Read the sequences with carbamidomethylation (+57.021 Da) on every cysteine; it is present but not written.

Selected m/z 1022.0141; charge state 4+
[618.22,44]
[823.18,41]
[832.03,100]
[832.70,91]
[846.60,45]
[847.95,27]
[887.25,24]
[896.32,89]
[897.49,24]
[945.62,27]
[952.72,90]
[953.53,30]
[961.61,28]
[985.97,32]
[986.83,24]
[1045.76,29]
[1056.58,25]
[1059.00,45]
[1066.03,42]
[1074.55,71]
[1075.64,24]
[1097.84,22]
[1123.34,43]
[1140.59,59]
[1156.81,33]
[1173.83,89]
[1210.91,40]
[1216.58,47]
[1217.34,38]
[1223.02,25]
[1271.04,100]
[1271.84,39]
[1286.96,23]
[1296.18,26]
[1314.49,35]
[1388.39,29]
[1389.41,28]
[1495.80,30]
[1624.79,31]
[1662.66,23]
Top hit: GSYMEVEDNRSQVETDDLILKPGVVHVIDIDRGEEK, 99%
PTMs: none
Molecular formula: C174H282N48O63S
Precursor mass error: +5.2 ppm
Intensity explained: 64%
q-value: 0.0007
Protein: Aquaporin-4 (AQP4, O77750)
Protein's organism: Bos taurus
Order not fixed by the main ion series: G1-S2, Y3-M4, E5-V6, E7-V13, T15-D16, P22-V25, I30-D31, R32-E34, E35-K36
Identified fragments:
ion	m/z
y5	618.22
y7	846.60
y8	961.61
y9	1074.55
y10	1173.83
y15++	832.03
y16++	896.32
y17++	952.72
y19++	1066.03
y20++	1123.34
y23++	1296.18
y30+++	1140.59
y32+++	1216.58
y34+++	1314.49
b13	1495.80
b14	1624.79
b25++	1388.39
b31+++	1156.81
b34+++	1271.04
y23-H2O++	1286.96
y9-H2O or y19-H2O++	1056.58
y9 M+1	1075.64

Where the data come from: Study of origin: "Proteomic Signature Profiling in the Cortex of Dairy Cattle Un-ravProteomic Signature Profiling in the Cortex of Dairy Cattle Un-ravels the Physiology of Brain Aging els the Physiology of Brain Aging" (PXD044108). This one is from Bos taurus. Conditions of this sample: material: brain cortex; health: healthy; treatment: adult (7-12 years). Digestion of the proteins employed trypsin. Spectra were acquired by CID fragmentation; the instrument was LTQ Orbitrap. Low-resolution MS/MS; allow 0.5 m/z on fragment masses.